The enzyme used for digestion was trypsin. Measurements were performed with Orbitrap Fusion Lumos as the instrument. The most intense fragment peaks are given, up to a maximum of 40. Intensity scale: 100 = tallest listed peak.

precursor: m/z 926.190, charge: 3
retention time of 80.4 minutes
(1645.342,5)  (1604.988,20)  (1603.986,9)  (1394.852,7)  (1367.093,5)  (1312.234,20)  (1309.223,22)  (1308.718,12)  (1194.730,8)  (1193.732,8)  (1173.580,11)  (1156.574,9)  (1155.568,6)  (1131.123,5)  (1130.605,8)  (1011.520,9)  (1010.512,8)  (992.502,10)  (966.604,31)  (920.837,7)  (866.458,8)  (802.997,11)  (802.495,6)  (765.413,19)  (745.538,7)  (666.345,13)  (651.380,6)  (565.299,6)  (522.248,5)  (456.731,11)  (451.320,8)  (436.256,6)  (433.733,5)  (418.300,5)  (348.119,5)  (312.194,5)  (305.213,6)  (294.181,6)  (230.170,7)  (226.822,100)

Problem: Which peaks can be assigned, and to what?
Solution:
966.604 y5
1193.732 y7
1603.986 y11
802.495 y11²⁺
436.256 b1
565.299 b2
666.345 b3
765.413 b4
866.458 b5
1010.512 b7
1173.580 b8
992.502 b7-H2O
1155.568 b8-H2O
294.181 int. PLT-H2O
312.194 int. PLT
305.213 tag ion
802.997 y11²⁺ iso1
1011.520 b7 iso1
1194.730 y7 iso1

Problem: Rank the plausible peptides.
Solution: [+304.2071]-METVTGSYPLTVNIPVYK[+304.2071]R, confident

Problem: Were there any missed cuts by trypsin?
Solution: The number of missed sites is 1: after K18.

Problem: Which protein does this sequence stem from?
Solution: Uncharacterized protein (Bd2778, Q6MJJ9), residues 140 to 158.